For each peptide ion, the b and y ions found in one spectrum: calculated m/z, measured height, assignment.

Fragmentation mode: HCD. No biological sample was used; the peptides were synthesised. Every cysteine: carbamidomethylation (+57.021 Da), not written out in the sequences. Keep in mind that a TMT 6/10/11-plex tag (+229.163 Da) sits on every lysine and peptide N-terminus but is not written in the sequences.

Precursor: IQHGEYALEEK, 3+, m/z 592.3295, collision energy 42
1028.54 ... 2 b7;
981.55 ... 2 y6;
957.50 ... 2 b6;
818.48 ... 8 y5;
794.44 ... 9 b5;
747.45 ... 13 y4;
665.39 ... 6 b4;
634.36 ... 27 y3;
608.37 ... 12 b3;
514.77 ... 5 b7++;
505.32 ... 27 y2;
479.25 ... 23 b6++;
471.31 ... 78 b2;
397.72 ... 100 b5++;
376.28 ... 30 y1;
343.25 ... 23 b1;
333.20 ... 77 b4++;
304.69 ... 60 b3++

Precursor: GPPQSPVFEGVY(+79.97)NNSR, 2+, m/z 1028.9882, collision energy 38
1673.73 ... 12 y14;
1448.62 ... 15 y12;
1361.59 ... 30 y11;
1324.71 ... 8 b11;
1225.64 ... 11 b10;
1168.62 ... 18 b9;
1165.47 ... 19 y9;
1039.58 ... 18 b8;
1018.40 ... 8 y8;
892.51 ... 22 b7;
889.36 ... 47 y7;
885.90 ... 31 y15++;
832.33 ... 4 y6;
733.27 ... 12 y5;
696.39 ... 57 b5;
681.30 ... 5 y11++;
609.36 ... 45 b4;
490.24 ... 13 y4;
384.24 ... 40 b2;
376.19 ... 11 y3;
287.19 ... 100 b1;
262.15 ... 17 y2;
175.12 ... 32 y1

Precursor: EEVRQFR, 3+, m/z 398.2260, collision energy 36
587.32 ... 16 b3;
488.26 ... 100 b2;
450.25 ... 41 y3;
436.25 ... 10 b5++;
417.73 ... 13 y6++;
372.22 ... 23 b4++;
359.21 ... 72 b1;
353.21 ... 74 y5++;
322.19 ... 27 y2;
175.12 ... 45 y1

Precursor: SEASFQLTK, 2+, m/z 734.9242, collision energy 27
1152.65 ... 23 y8;
1093.57 ... 39 b8;
1023.60 ... 49 y7;
992.53 ... 42 b7;
952.57 ... 56 y6;
879.44 ... 66 b6;
865.53 ... 32 y5;
751.38 ... 51 b5;
718.47 ... 60 y4;
604.31 ... 62 b4;
590.41 ... 53 y3;
517.28 ... 57 b3;
477.32 ... 99 y2;
446.24 ... 100 b2;
376.28 ... 95 y1;
317.20 ... 40 b1

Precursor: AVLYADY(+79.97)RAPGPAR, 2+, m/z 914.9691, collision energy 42
1332.66 ... 3 b9;
1316.58 ... 2 y11;
1261.62 ... 2 b8;
967.45 ... 6 y8;
862.49 ... 24 b6;
827.91 ... 2 b13++;
747.46 ... 9 b5;
724.42 ... 2 y7;
676.42 ... 17 b4;
631.31 ... 2 b8++;
568.32 ... 19 y6;
513.36 ... 48 b3;
497.28 ... 36 y5;
484.23 ... 5 y8++;
400.28 ... 76 b2;
343.21 ... 8 y3;
301.21 ... 100 b1;
246.16 ... 2 y2;
175.12 ... 26 y1

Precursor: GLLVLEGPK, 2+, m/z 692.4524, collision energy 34
1097.71 ... 4 y8;
984.63 ... 17 y7;
911.58 ... 19 b7;
871.55 ... 30 y6;
854.55 ... 55 b6;
772.48 ... 62 y5;
725.51 ... 47 b5;
659.39 ... 48 y4;
612.43 ... 77 b4;
530.35 ... 100 y3;
513.36 ... 73 b3;
473.33 ... 36 y2;
400.28 ... 48 b2;
376.28 ... 10 y1;
287.19 ... 16 b1

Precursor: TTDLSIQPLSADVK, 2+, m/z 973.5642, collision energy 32
1615.91 ... 4 y13;
1570.85 ... 4 b13;
1514.86 ... 2 y12;
1471.78 ... 20 b12;
1399.84 ... 15 y11;
1356.76 ... 2 b11;
1286.75 ... 16 y10;
1285.72 ... 5 b10;
1199.72 ... 14 y9;
1198.69 ... 8 b9;
1086.64 ... 23 y8;
1085.60 ... 3 b8;
988.55 ... 79 b7;
958.58 ... 99 y7;
860.49 ... 40 b6;
748.44 ... 37 y5;
747.41 ... 57 b5;
661.41 ... 19 y4;
660.38 ... 34 b4;
590.37 ... 18 y3;
547.29 ... 100 b3;
479.79 ... 1 y7++;
475.34 ... 99 y2;
432.27 ... 9 b2;
376.28 ... 48 y1;
331.22 ... 18 b1

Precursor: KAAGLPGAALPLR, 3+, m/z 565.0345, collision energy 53
1106.67 ... 2 y12;
1053.68 ... 1 b7;
964.59 ... 1 y10;
899.61 ... 8 b5;
794.49 ... 12 y8;
786.52 ... 16 b4;
729.50 ... 10 b3;
697.44 ... 17 y7;
658.47 ... 12 b2;
640.41 ... 6 y6;
587.43 ... 20 b1;
569.38 ... 6 y5;
562.86 ... 5 b8++;
527.34 ... 33 b7++;
498.83 ... 4 b6++;
498.34 ... 8 y4;
450.31 ... 40 b5++;
393.77 ... 66 b4++;
385.26 ... 32 y3;
365.25 ... 54 b3++;
329.74 ... 43 b2++;
294.22 ... 37 b1++;
288.20 ... 6 y2;
285.19 ... 10 y5++;
193.13 ... 2 y3++;
175.12 ... 100 y1